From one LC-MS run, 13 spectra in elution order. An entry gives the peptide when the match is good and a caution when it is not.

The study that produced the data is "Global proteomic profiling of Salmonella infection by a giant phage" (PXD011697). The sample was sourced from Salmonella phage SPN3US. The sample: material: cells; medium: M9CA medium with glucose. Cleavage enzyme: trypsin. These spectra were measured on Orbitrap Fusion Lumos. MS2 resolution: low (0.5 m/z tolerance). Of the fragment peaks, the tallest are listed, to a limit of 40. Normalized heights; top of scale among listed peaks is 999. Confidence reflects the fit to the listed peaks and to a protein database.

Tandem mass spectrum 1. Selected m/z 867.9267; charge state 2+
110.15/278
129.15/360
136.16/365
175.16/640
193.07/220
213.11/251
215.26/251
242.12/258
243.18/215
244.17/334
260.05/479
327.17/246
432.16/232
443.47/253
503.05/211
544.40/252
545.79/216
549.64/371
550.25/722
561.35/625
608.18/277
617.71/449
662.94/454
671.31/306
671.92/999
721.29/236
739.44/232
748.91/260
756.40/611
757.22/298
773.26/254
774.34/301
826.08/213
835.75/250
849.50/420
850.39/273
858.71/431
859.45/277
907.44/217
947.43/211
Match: GYGDQDIVLPDETRR selected as M+1
Assignment confidence: 99%
Fragment ions: {"y9²⁺": 550.25, "y1": 175.16, "y4": 561.35, "b3-H2O": 260.05, "parent-H2O²⁺": 858.71, "immonium Y": 136.16, "y11²⁺": 671.31, "a6": 608.18, "y6": 773.26, "a7": 721.29, "y3": 432.16, "a2": 193.07, "b5-H2O": 503.05}

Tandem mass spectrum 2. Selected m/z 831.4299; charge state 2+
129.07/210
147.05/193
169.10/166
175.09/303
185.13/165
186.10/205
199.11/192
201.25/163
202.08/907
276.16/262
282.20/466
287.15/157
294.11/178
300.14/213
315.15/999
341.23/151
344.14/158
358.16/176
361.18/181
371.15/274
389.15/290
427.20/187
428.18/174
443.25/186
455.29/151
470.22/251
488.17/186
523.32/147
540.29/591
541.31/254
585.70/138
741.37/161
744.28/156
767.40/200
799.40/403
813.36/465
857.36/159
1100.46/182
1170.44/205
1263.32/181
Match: SNIIK(cam)QLEQEQM(ox)K
Assignment confidence: 70%
Fragment ions: {"b3": 315.15, "b2": 202.08, "y2-H2O": 276.16, "y1-H2O": 129.07, "y1": 147.05, "y2": 294.11, "b2-NH3": 185.13, "b6": 741.37, "a3": 287.15}

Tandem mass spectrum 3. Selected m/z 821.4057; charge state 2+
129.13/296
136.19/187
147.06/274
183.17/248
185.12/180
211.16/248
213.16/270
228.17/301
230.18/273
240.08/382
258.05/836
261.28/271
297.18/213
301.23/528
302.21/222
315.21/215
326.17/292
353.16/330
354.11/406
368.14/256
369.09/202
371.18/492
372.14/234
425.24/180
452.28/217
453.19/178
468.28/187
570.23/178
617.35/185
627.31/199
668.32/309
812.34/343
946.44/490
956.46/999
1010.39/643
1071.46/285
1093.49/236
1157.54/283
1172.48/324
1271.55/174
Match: LNSAVFPSAQGGPLM(ox)H
Assignment confidence: 90%
Fragment ions: {"y10": 1010.39, "parent-H2O²⁺": 812.34, "b2": 228.17, "y11": 1157.54, "b4-H2O": 368.14, "b2-NH3": 211.16, "b3": 315.21, "b3-H2O": 297.18, "y6": 627.31, "b5-NH3": 468.28, "y5": 570.23}

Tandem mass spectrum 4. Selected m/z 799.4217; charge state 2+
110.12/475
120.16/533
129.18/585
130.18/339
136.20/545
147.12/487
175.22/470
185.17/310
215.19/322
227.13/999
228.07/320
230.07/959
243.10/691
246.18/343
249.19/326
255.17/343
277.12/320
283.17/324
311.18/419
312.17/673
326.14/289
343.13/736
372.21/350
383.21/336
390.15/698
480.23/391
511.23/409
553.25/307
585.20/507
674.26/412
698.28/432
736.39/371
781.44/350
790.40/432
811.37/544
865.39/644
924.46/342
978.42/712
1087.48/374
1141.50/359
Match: (+26)-DIGAQYIIIGHSER
Assignment confidence: 85%
Fragment ions: {"a2": 227.13, "b3": 312.17, "immonium Y": 136.20, "y7": 811.37, "y5": 585.20, "immonium H": 110.12, "y1": 175.22, "y6": 698.28, "parent-H2O²⁺": 790.40, "b6": 674.26, "b5": 511.23, "y9": 1087.48, "b2": 255.17, "y8": 924.46, "b4": 383.21}

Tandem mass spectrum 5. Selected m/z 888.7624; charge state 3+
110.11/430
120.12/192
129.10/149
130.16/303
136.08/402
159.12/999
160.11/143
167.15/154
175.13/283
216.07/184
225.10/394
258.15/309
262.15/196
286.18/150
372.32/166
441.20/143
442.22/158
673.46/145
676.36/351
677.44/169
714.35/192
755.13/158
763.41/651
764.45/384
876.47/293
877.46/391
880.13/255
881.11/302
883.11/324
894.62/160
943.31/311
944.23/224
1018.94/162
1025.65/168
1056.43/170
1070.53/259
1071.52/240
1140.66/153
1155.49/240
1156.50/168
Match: ARNEQDGGDLVYFQ(deam)GHISPGIYAR
Assignment confidence: 45%
Other contenders: ARNEQDGGDLVYFQGHISPGIYAR selected as M+1 (prob. 30%)
The extra dalton could be deamidation or an isotope peak.
Fragment ions for the leading candidate: {"y7": 763.41, "immonium H": 110.11, "immonium Y": 136.08, "y7 M+1": 764.45, "y6": 676.36, "parent-H2O³⁺": 883.11, "b9": 943.31, "y8": 876.47, "y1": 175.13, "y10": 1070.53, "b11": 1155.49, "b9 M+1": 944.23, "y4²⁺": 262.15, "immonium F": 120.12, "b6": 714.35, "b10": 1056.43, "y6 M+1": 677.44, "b11 M+1": 1156.50}

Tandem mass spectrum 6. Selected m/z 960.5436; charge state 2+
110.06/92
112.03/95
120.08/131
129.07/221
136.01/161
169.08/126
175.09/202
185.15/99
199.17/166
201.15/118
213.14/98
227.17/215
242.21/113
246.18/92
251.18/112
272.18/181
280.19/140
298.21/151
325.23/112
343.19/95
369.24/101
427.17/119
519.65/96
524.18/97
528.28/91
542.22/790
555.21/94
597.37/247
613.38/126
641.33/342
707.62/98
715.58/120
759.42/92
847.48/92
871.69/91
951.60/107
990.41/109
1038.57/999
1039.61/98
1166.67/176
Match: (+26)-VTAEDVLKPGTADILVPR
Assignment confidence: 85%
Fragment ions: {"y10": 1038.57, "b5": 542.22, "b6": 641.33, "y5": 597.37, "b2": 227.17, "y1": 175.09, "y2": 272.18, "y11": 1166.67, "a2": 199.17, "b3": 298.21, "b3-H2O": 280.19, "a6": 613.38, "b4": 427.17, "parent-H2O²⁺": 951.60, "y10 M+1": 1039.61, "b5-H2O": 524.18, "y16²⁺": 847.48}

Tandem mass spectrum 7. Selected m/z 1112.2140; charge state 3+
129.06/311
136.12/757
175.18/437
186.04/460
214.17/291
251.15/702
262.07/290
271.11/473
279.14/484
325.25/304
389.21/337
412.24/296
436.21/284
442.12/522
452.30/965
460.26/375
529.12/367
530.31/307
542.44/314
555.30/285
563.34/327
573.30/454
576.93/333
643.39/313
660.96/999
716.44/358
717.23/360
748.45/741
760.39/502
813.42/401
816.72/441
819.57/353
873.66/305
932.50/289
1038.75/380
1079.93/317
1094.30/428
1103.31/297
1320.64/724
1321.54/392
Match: DYYSGQTDTVQN(deam)GQITLQPADSHGLLLLER selected as M+1
Assignment confidence: 75%
Other contenders: DYYSGQTDTVQNGQ(deam)ITLQPADSHGLLLLER selected as M+1 (prob. 5%); DYYSGQTDTVQNGQITLQ(deam)PADSHGLLLLER selected as M+1 (prob. 5%)
Fragment ions for the leading candidate: {"y12²⁺": 660.96, "immonium Y": 136.12, "y12": 1320.64, "a2": 251.15, "b3": 442.12, "b2": 279.14, "y1": 175.18, "y7": 813.42, "y12 M+1": 1321.54, "y19²⁺": 1038.75, "b4": 529.12, "y10²⁺": 576.93, "y5": 643.39, "y4": 530.31, "b2-NH3": 262.07, "y8-H2O": 932.50, "y15³⁺": 555.30}

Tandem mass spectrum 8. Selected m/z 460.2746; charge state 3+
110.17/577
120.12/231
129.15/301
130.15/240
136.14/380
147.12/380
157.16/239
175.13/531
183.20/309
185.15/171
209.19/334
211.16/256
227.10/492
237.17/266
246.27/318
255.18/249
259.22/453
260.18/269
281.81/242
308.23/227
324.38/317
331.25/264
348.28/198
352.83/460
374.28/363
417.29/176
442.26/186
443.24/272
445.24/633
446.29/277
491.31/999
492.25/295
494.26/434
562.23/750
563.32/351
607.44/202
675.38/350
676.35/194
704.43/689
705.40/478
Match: (+26)-DLVHAIPLYAIK
Assignment confidence: 75%
Fragment ions: {"b4": 491.31, "b5": 562.23, "y6": 704.43, "y8²⁺": 445.24, "immonium H": 110.17, "a2": 227.10, "y6²⁺": 352.83, "y4": 494.26, "immonium Y": 136.14, "y1": 147.12, "b5 M+1": 563.32, "b6": 675.38, "b4²⁺": 246.27, "b4 M+1": 492.25, "b8²⁺": 443.24, "y2": 260.18, "b2-H2O": 237.17, "y3": 331.25, "b2": 255.18, "b5²⁺": 281.81, "y5": 607.44, "b6 M+1": 676.35}

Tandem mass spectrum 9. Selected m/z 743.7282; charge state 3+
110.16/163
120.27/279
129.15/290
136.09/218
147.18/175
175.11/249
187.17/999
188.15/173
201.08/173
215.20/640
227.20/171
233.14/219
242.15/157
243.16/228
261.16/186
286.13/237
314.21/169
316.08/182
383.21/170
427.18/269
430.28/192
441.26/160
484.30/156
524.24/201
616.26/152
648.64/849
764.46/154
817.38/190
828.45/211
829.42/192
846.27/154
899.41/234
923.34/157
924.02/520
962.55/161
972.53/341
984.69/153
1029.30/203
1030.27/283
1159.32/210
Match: GDLPPGSGKPEMYAADLVGLLK selected as M+1
Assignment confidence: 90%
Fragment ions: {"y3²⁺": 187.17, "y19³⁺": 648.64, "y1-H2O": 129.15, "b3": 286.13, "y9": 899.41, "y2-NH3": 243.16, "immonium Y": 136.09, "y8": 828.45, "y4": 430.28, "y1": 147.18, "b4": 383.21, "y2-H2O": 242.15, "y18²⁺": 923.34, "y16²⁺": 846.27, "y18³⁺": 616.26}

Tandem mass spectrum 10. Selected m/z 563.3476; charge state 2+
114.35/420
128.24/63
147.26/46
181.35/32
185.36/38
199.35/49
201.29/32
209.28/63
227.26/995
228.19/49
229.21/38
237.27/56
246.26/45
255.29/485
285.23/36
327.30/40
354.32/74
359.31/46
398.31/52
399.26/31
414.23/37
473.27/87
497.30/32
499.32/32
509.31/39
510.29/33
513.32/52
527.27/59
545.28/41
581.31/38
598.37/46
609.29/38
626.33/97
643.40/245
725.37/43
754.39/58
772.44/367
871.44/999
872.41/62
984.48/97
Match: (ac)-VIVEGINLVK
Assignment confidence: 85%
Fragment ions: {"y8": 871.44, "a2": 227.26, "b2": 255.29, "a1": 114.35, "y7": 772.44, "y6": 643.40, "y6-NH3": 626.33, "y9": 984.48, "y4": 473.27, "b3": 354.32, "y8 M+1": 872.41, "y7-H2O": 754.39, "b2-H2O": 237.27, "y3": 359.31, "y1": 147.26, "y2": 246.26}

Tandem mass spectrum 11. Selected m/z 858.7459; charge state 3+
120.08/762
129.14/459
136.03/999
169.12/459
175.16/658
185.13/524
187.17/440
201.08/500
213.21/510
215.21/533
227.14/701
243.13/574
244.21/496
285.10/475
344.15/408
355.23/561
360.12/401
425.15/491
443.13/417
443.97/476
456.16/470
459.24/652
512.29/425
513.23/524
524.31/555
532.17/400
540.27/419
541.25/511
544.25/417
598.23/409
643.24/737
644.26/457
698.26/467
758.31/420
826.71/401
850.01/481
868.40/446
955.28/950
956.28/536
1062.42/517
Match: EMGTGLVVTELM(ox)GQGVSGITGDYSR selected as M+1
Assignment confidence: 45%
Other contenders: EM(ox)GTGLVVTELMGQGVSGITGDYSR selected as M+1 (prob. 15%)
Positional isomers that this scan does not fully resolve.
Fragment ions for the leading candidate: {"immonium Y": 136.03, "y9": 955.28, "y1": 175.16, "y9 M+1": 956.28, "y3": 425.15, "y6": 698.26, "y8": 868.40, "y4": 540.27}

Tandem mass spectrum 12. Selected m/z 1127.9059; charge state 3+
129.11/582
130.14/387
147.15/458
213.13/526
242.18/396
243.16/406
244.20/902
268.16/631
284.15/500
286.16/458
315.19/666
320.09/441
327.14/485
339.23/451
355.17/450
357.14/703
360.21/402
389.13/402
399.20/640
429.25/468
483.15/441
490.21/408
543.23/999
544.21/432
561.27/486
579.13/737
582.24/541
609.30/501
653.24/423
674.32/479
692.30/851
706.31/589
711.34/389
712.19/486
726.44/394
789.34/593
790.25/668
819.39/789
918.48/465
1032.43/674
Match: W(diox)TSTAIITQPDAAQVATYTNALNVLYGGNAPK
Assignment confidence: 40%
Fragment ions: {"y6": 543.23, "y2": 244.20, "b6": 692.30, "y8": 819.39, "b5": 579.13, "y10": 1032.43, "y3": 315.19, "y7": 706.31, "y1-H2O": 129.11, "b6-H2O": 674.32, "y4": 429.25, "y9": 918.48, "y1": 147.15, "b2": 320.09, "y6 M+1": 544.21, "b3-H2O": 389.13}

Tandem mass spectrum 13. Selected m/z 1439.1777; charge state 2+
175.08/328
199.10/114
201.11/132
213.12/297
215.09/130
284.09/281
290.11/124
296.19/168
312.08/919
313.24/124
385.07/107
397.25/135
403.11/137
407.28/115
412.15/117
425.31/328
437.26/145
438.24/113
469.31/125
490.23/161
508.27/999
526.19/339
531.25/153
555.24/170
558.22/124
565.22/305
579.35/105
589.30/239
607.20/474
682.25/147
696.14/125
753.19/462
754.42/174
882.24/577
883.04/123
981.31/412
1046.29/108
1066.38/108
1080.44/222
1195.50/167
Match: (+26)-EGVITVEDGTGLQDELDVVEGMQFDR
Assignment confidence: 90%
Fragment ions: {"b5-H2O": 508.27, "b3": 312.08, "y7": 882.24, "b6-H2O": 607.20, "y6": 753.19, "y8": 981.31, "b5": 526.19, "y1": 175.08, "b4": 425.31, "y4": 565.22, "b2": 213.12, "a3": 284.09, "y9": 1080.44, "y10": 1195.50, "y3": 437.26, "a4": 397.25, "y5": 696.14, "y2": 290.11, "b4-H2O": 407.28, "b11-H2O": 1066.38}